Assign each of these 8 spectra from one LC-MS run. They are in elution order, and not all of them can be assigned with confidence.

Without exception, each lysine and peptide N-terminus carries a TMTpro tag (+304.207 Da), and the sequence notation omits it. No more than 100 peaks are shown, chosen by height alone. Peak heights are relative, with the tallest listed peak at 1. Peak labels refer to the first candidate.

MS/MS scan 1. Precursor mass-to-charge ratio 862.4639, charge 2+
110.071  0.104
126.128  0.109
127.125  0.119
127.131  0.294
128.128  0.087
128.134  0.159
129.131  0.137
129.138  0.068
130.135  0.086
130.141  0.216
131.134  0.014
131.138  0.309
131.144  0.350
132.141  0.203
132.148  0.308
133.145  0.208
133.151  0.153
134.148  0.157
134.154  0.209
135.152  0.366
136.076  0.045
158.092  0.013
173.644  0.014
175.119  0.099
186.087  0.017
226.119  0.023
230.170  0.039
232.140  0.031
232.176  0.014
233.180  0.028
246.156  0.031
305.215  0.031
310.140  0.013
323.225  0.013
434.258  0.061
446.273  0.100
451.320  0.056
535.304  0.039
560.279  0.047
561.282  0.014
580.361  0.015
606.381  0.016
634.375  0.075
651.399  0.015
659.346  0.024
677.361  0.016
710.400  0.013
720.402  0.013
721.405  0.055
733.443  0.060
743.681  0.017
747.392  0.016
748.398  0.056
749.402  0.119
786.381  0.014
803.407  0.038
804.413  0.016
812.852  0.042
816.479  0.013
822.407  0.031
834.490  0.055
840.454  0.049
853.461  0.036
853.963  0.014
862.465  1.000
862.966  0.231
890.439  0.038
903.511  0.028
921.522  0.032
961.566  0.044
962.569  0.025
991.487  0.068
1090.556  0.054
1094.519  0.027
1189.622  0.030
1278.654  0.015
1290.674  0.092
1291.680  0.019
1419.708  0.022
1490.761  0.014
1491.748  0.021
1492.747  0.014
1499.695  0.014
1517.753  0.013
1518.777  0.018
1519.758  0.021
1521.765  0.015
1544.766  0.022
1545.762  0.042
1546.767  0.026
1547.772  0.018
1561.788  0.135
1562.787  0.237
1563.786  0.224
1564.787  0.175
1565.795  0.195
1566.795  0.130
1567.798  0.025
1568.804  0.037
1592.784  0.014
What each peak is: 175.119 y1 +R, 446.273 y4 +GTI, 803.407 y7 +PME, 890.439 y8 +S, 991.487 y9 +T, 1090.556 y10 +V, 1189.622 y11 +V, 1290.674 y12 +T, 434.258 b1 +E, 535.304 b2 +T, 634.375 b3 +V, 733.443 b4 +V, 834.490 b5 +T, 921.522 b6 +S, 1278.654 b9 +PME, 158.092 y1-NH3, 786.381 y7-NH3, 816.479 b5-H2O, 903.511 b6-H2O, 606.381 a3, 853.461 prec-H2O^2, 862.465 prec^2, 305.215 tag ion, 126.128 reporter, 127.125 reporter, 127.131 reporter, 128.128 reporter, 128.134 reporter, 129.131 reporter, 129.138 reporter, 130.135 reporter, 130.141 reporter, 131.134 reporter, 131.138 reporter, 131.144 reporter, 132.141 reporter, 132.148 reporter, 133.145 reporter, 133.151 reporter, 134.148 reporter, 134.154 reporter, 135.152 reporter, 804.413 y7 isotope, 853.963 prec-H2O^2 isotope, 862.966 prec^2 isotope, 1291.680 y12 isotope
Ranked matches:
1. ETVVTSPMEGTIR (0.99)
Cleavages seen: 8 of 12; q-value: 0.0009; Cleavage: one end was not made by the enzyme

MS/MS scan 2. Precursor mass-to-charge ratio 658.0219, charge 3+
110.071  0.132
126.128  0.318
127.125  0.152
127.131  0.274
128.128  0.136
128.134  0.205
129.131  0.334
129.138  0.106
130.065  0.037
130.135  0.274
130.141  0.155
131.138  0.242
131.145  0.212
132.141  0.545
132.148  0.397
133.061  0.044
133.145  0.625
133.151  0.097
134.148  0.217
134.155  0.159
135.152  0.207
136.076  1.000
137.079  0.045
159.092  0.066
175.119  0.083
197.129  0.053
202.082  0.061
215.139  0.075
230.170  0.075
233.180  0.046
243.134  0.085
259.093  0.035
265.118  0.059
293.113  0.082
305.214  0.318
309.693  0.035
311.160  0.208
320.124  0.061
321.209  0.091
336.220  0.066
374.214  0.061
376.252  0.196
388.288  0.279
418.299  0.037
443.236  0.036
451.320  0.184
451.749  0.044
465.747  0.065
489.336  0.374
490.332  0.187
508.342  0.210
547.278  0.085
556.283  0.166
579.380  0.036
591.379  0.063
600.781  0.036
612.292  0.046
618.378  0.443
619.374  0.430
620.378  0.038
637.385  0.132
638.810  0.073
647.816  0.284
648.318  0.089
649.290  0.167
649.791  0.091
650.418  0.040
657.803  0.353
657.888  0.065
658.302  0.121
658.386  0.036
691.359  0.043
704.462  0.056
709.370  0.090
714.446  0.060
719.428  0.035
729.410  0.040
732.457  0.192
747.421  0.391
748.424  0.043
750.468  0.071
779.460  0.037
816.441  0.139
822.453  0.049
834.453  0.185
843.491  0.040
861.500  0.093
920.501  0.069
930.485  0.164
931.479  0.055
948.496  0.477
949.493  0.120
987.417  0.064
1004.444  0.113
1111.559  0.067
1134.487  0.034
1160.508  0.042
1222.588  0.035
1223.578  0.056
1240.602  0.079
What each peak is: 451.320 y1 +K, 508.342 y2 +G, 619.374 y3 +E(-18.01), 732.457 y4 +L, 861.500 y5 +E, 376.252 b1 +A, 489.336 b2 +L, 618.378 b3 +E, 747.421 b4 +E, 834.453 b5 +S, 948.496 b6 +N, 1111.559 b7 +Y, 1240.602 b8 +E, 490.332 y2-H2O, 714.446 y4-H2O, 843.491 y5-H2O, 729.410 b4-H2O, 816.441 b5-H2O, 930.485 b6-H2O, 1222.588 b8-H2O, 1223.578 b8-NH3, 719.428 a4, 920.501 a6, 202.082 int SN, 215.139 int LE-CO, 243.134 int LE, 259.093 int EE, 265.118 int YE-CO, 293.113 int YE, 136.076 Imm-Y, 305.214 tag ion, 126.128 reporter, 127.125 reporter, 127.131 reporter, 128.128 reporter, 128.134 reporter, 129.131 reporter, 129.138 reporter, 130.135 reporter, 130.141 reporter, 131.138 reporter, 131.145 reporter, 132.141 reporter, 132.148 reporter, 133.145 reporter, 133.151 reporter, 134.148 reporter, 134.155 reporter, 135.152 reporter, 137.079 Imm-Y isotope, 620.378 y3 isotope, 748.424 b4 isotope, 949.493 b6 isotope
Ranked matches:
1. ALEESNYELE(-18.01)GK (0.85)
Cleavages seen: 11 of 11; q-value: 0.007

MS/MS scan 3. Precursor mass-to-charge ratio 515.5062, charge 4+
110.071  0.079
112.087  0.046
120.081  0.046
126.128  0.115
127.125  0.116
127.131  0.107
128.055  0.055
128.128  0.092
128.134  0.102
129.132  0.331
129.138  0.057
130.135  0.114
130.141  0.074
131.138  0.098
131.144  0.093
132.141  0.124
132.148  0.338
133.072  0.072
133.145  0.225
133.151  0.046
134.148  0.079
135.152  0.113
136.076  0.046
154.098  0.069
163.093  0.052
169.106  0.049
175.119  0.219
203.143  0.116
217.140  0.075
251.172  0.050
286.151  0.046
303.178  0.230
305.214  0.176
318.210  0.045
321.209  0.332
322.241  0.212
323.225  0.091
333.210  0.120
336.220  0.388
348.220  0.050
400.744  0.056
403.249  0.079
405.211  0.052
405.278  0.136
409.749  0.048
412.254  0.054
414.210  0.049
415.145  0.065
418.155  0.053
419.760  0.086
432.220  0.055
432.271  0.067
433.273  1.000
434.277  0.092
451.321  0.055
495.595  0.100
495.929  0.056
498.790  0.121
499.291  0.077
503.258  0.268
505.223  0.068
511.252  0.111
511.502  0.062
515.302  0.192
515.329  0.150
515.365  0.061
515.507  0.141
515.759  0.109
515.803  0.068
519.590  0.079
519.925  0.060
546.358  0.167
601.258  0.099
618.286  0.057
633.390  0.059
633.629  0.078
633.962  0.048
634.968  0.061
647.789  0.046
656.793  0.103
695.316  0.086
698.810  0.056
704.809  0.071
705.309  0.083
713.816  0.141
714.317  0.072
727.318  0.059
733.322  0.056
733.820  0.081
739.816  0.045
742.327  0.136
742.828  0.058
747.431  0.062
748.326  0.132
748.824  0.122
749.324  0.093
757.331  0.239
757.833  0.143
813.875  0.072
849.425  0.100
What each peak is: no assignments
Ranked matches: no confident match

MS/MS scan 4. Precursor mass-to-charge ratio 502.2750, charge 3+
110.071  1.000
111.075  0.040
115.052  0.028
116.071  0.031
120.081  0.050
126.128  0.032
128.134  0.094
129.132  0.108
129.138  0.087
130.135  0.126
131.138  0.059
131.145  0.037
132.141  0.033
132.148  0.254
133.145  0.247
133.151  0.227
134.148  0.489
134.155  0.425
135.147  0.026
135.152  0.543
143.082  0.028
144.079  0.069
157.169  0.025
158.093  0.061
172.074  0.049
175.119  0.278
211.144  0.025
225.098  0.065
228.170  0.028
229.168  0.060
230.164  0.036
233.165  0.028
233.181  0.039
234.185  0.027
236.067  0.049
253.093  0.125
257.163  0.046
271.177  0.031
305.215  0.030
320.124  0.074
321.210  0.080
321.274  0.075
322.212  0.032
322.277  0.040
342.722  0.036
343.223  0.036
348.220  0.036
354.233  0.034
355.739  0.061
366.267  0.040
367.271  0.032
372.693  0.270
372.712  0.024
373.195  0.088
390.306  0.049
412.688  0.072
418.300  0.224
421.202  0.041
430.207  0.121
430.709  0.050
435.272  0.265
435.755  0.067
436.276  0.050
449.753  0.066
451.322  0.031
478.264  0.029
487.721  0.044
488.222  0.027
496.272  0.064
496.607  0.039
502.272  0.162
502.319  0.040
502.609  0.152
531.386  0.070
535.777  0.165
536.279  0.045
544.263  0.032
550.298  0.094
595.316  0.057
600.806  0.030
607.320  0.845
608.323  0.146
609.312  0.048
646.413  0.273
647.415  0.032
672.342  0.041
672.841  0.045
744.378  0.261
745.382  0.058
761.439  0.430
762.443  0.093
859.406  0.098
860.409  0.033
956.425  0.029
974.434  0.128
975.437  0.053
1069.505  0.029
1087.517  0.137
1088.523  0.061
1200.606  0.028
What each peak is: 175.119 y1 +R, 435.272 y3 +FI, 550.298 y4 +D, 607.320 y5 +G, 744.378 y6 +H, 372.693 y6^2, 859.406 y7 +D, 430.207 y7^2, 974.434 y8 +D, 487.721 y8^2, 1087.517 y9 +L, 544.263 y9^2, 418.300 b1 +L, 531.386 b2 +L, 646.413 b3 +D, 761.439 b4 +D, 449.753 b5^2 +H, 478.264 b6^2 +G, 535.777 b7^2 +D, 609.312 b8^2 +F, 158.093 y1-NH3, 271.177 y2-NH3, 421.202 y7-H2O^2, 956.425 y8-H2O, 1069.505 y9-H2O, 390.306 a1, 496.272 prec-H2O^3, 502.272 prec^3, 225.098 int DH-CO, 253.093 int DH, 320.124 int GDF, 110.071 Imm-H, 120.081 Imm-F, 305.215 tag ion, 126.128 reporter, 128.134 reporter, 129.132 reporter, 129.138 reporter, 130.135 reporter, 131.138 reporter, 131.145 reporter, 132.141 reporter, 132.148 reporter, 133.145 reporter, 133.151 reporter, 134.148 reporter, 134.155 reporter, 135.147 reporter, 135.152 reporter, 111.075 Imm-H isotope, 373.195 y6^2 isotope, 430.709 y7^2 isotope, 436.276 y3 isotope, 488.222 y8^2 isotope, 496.607 prec-H2O^3 isotope, 502.609 prec^3 isotope, 536.279 b7^2 isotope, 608.323 y5 isotope, 647.415 b3 isotope, 745.382 y6 isotope, 762.443 b4 isotope, 860.409 y7 isotope, 975.437 y8 isotope, 1088.523 y9 isotope
Ranked matches:
1. LLDDHGDFIR (0.99)
Cleavages seen: 9 of 9; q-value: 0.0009; From protein: Unconventional myosin-VI (Myo6, Q64331); Cleavage: one end was not made by the enzyme

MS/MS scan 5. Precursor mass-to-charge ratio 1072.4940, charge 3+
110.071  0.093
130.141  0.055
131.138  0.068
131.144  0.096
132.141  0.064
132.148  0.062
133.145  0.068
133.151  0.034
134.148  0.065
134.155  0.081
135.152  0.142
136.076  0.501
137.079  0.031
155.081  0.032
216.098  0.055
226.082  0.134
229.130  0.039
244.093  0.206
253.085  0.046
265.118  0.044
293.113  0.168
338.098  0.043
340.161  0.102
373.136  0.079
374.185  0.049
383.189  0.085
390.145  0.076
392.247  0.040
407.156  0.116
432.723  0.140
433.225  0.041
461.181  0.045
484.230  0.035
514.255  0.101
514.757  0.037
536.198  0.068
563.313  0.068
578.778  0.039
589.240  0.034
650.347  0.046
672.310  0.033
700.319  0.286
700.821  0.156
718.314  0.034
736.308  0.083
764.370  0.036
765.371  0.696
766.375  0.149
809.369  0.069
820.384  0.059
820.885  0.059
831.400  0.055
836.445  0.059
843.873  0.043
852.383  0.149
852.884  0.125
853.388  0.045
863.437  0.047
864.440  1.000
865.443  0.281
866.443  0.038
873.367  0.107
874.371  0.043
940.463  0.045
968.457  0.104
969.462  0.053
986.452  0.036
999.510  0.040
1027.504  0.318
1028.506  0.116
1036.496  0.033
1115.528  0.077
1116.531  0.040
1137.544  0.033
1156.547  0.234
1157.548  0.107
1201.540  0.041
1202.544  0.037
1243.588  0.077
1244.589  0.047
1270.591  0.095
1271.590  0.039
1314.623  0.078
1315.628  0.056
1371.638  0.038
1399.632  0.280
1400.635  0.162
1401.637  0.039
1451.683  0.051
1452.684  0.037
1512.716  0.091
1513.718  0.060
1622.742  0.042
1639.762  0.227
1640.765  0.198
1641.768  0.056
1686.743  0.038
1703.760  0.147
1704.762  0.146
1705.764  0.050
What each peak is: 253.085 y2 +SM(+15.99), 390.145 y3 +H, 461.181 y4 +A, 589.240 y5 +Q, 736.308 y6 +F, 873.367 y7 +H, 986.452 y8 +L, 1201.540 y10 +TN, 1703.760 y15, 852.383 y15^2, 392.247 b1 +S, 563.313 b3 +GN, 650.347 b4 +S, 765.371 b5 +D, 864.440 b6 +V, 1027.504 b7 +Y, 1156.547 b8 +E, 1270.591 b9 +N, 1399.632 b10 +E, 1512.716 b11 +I, 672.310 y6-CH4SO, 809.369 y7-CH4SO, 1036.496 y9-CH4SO, 1137.544 y10-CH4SO, 1639.762 y15-CH4SO, 1686.743 y15-NH3, 820.384 y15-CH4SO^2, 843.873 y15-NH3^2, 836.445 a6, 999.510 a7, 1371.638 a10, 155.081 int PG, 216.098 int TN, 226.082 int EN-H2O, 244.093 int EN, 265.118 int YT, 293.113 int YE, 340.161 int PGGQ, 373.136 int ENE, 407.156 int YEN, 484.230 int HFQA, 536.198 int YENE, 110.071 Imm-H, 136.076 Imm-Y, 130.141 reporter, 131.138 reporter, 131.144 reporter, 132.141 reporter, 132.148 reporter, 133.145 reporter, 133.151 reporter, 134.148 reporter, 134.155 reporter, 135.152 reporter, 137.079 Imm-Y isotope, 766.375 b5 isotope, 820.885 y15-CH4SO^2 isotope, 852.884 y15^2 isotope, 853.388 y15^2 2nd isotope, 865.443 b6 isotope, 866.443 b6 2nd isotope, 874.371 y7 isotope, 1028.506 b7 isotope, 1157.548 b8 isotope, 1202.544 y10 isotope, 1271.590 b9 isotope, 1400.635 b10 isotope, 1401.637 b10 2nd isotope, 1513.718 b11 isotope, 1640.765 y15-CH4SO isotope, 1641.768 y15-CH4SO 2nd isotope, 1704.762 y15 isotope, 1705.764 y15 2nd isotope
Ranked matches:
1. SGNSDVYENEIPGGQYTNLHFQAHSM(+15.99) (0.85)
2. SGNSDVYENEIPGGQYTNLHFQAH(+15.99)SM (0.15)
The peaks do not settle the modification site.
Cleavages seen: 18 of 25; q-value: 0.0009; Cleavage: one end was not made by the enzyme

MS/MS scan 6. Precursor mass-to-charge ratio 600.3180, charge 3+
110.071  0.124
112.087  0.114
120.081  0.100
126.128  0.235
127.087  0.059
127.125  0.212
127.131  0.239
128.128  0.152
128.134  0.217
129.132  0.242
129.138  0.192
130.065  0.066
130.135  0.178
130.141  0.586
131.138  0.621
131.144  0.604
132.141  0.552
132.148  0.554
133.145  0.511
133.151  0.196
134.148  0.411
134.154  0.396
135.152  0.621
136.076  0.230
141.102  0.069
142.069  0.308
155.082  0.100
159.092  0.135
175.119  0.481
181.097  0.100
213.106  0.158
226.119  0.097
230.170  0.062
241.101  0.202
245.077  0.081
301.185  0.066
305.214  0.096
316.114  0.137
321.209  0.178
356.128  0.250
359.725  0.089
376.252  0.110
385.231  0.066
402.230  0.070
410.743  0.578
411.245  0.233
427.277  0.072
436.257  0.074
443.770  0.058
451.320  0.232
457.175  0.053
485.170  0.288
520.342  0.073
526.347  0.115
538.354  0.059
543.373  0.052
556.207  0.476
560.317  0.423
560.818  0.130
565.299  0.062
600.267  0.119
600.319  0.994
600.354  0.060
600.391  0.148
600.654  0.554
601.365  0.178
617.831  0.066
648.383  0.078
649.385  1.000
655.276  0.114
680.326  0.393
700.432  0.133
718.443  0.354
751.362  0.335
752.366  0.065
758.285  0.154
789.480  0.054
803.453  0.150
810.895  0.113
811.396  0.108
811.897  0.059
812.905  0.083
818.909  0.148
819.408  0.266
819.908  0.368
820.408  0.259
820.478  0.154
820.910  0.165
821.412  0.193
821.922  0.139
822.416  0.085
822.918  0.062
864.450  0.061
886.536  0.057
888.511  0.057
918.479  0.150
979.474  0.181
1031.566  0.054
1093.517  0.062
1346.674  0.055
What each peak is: 543.373 y5, 820.478 y7 +NY, 410.743 y7^2, 560.317 y10^2 +ALD, 617.831 y11^2 +D, 436.257 b1 +M, 565.299 b2 +E, 680.326 b3 +D, 751.362 b4 +A, 864.450 b5 +L, 979.474 b6 +D, 1093.517 b7 +N, 812.905 b11^2, 427.277 y4-NH3, 526.347 y5-NH3, 803.453 y7-NH3, 402.230 y7-NH3^2, 918.479 y8-NH3, 1031.566 y9-NH3, 1346.674 y12-NH3, 600.319 prec^3, 316.114 int EDA, 112.087 Imm-R-NH3, 136.076 Imm-Y, 305.214 tag ion, 126.128 reporter, 127.125 reporter, 127.131 reporter, 128.128 reporter, 128.134 reporter, 129.132 reporter, 129.138 reporter, 130.135 reporter, 130.141 reporter, 131.138 reporter, 131.144 reporter, 132.141 reporter, 132.148 reporter, 133.145 reporter, 133.151 reporter, 134.148 reporter, 134.154 reporter, 135.152 reporter, 411.245 y7^2 isotope, 560.818 y10^2 isotope, 600.654 prec^3 isotope, 752.366 b4 isotope
Ranked matches:
1. MEDALDNYVIRGV (0.99)
Cleavages seen: 9 of 12; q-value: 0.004; From protein: Propionyl-CoA carboxylase alpha chain, mitochondrial (Pcca, Q91ZA3); Cleavage: one end was not made by the enzyme

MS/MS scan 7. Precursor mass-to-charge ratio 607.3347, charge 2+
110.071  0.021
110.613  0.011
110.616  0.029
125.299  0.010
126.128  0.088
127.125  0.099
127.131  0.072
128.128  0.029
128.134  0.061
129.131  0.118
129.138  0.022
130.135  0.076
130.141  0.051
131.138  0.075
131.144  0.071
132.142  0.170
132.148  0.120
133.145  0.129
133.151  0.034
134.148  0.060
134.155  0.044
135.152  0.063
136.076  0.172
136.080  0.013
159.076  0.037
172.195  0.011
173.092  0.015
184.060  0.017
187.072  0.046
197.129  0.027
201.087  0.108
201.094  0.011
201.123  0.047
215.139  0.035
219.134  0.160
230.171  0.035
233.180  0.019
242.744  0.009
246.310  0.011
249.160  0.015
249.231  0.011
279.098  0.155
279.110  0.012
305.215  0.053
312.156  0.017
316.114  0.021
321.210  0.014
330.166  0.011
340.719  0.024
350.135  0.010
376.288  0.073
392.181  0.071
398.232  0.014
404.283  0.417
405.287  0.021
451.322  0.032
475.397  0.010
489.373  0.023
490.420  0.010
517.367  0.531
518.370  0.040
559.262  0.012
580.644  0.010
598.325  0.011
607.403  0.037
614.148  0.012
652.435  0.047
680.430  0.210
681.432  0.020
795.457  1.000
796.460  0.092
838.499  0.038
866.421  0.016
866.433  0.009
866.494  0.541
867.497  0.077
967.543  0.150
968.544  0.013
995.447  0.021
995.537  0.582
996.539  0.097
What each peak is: 219.134 y2 +IS, 404.283 b1 +V, 517.367 b2 +L, 680.430 b3 +Y, 795.457 b4 +D, 866.494 b5 +A, 995.537 b6 +E, 201.123 y2-H2O, 330.166 y3-H2O, 376.288 a1, 489.373 a2, 652.435 a3, 838.499 a5, 967.543 a6, 598.325 prec-H2O^2, 159.076 int DA-CO, 173.092 int AE-CO, 187.072 int DA, 201.087 int AE, 279.098 int YD, 316.114 int DAE, 350.135 int YDA, 392.181 int LYD, 136.076 Imm-Y, 305.215 tag ion, 126.128 reporter, 127.125 reporter, 127.131 reporter, 128.128 reporter, 128.134 reporter, 129.131 reporter, 129.138 reporter, 130.135 reporter, 130.141 reporter, 131.138 reporter, 131.144 reporter, 132.142 reporter, 132.148 reporter, 133.145 reporter, 133.151 reporter, 134.148 reporter, 134.155 reporter, 135.152 reporter, 405.287 b1 isotope, 518.370 b2 isotope, 681.432 b3 isotope, 796.460 b4 isotope, 867.497 b5 isotope, 968.544 a6 isotope, 996.539 b6 isotope
Ranked matches:
1. VLYDAEIS (0.95)
2. VLYDAELS (0.05)
These differ only by I and L, which have the same mass.
Cleavages seen: 6 of 7; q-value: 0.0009; From protein: Keratin, type II cytoskeletal 2 epidermal (KRT2, P35908); Cleavage: one end was not made by the enzyme

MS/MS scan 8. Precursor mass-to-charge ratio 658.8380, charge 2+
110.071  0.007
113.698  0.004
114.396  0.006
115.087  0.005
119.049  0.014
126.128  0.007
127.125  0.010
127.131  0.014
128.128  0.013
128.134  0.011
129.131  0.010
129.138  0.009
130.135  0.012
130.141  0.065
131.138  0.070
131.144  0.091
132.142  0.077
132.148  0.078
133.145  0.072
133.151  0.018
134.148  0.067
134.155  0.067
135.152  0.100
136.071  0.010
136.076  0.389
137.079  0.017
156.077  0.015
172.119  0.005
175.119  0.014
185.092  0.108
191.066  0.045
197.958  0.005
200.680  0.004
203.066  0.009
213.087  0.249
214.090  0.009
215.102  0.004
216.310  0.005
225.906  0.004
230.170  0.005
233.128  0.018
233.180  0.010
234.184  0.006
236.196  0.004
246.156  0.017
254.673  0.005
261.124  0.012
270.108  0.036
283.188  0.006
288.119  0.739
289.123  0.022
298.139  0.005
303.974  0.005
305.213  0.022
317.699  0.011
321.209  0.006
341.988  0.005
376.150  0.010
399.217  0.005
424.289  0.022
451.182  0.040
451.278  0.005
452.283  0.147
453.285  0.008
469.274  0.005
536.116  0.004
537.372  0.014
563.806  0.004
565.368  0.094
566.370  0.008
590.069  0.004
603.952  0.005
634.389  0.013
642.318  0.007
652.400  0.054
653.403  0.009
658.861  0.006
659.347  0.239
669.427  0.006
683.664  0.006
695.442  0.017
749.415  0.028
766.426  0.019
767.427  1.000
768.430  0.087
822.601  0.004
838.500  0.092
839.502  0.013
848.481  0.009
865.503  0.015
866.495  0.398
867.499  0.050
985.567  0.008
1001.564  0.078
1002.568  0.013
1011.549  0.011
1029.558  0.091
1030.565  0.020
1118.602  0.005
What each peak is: 191.066 y2 +DG, 288.119 y3 +P, 451.182 y4 +Y, 452.283 b1 +F, 565.368 b2 +L, 652.400 b3 +S, 767.427 b4 +D, 866.495 b5 +V, 1029.558 b6 +Y, 270.108 y3-H2O, 634.389 b3-H2O, 749.415 b4-H2O, 848.481 b5-H2O, 1011.549 b6-H2O, 424.289 a1, 537.372 a2, 838.500 a5, 1001.564 a6, 185.092 int PD-CO, 203.066 int SD, 213.087 int PD, 215.102 int DV, 233.128 int YP-CO, 261.124 int YP, 376.150 int YPD, 136.076 Imm-Y, 305.213 tag ion, 126.128 reporter, 127.125 reporter, 127.131 reporter, 128.128 reporter, 128.134 reporter, 129.131 reporter, 129.138 reporter, 130.135 reporter, 130.141 reporter, 131.138 reporter, 131.144 reporter, 132.142 reporter, 132.148 reporter, 133.145 reporter, 133.151 reporter, 134.148 reporter, 134.155 reporter, 135.152 reporter, 137.079 Imm-Y isotope, 214.090 int PD isotope, 289.123 y3 isotope, 453.285 b1 isotope, 566.370 b2 isotope, 653.403 b3 isotope, 768.430 b4 isotope, 839.502 a5 isotope, 867.499 b5 isotope, 1002.568 a6 isotope, 1030.565 b6 isotope
Ranked matches:
1. FLSDVYPDG (0.99)
Cleavages seen: 7 of 8; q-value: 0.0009; From protein: Propionyl-CoA carboxylase alpha chain, mitochondrial (Pcca, Q91ZA3); Cleavage: one end was not made by the enzyme

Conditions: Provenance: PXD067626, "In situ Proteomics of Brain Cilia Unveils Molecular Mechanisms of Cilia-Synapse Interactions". Organism of origin: Mus musculus. Recorded for this sample: extract: streptavidin-enriched biotinylated proteins; fraction: fraction 3. Proteolysis was carried out with trypsin. Tandem mass spectra were obtained by HCD.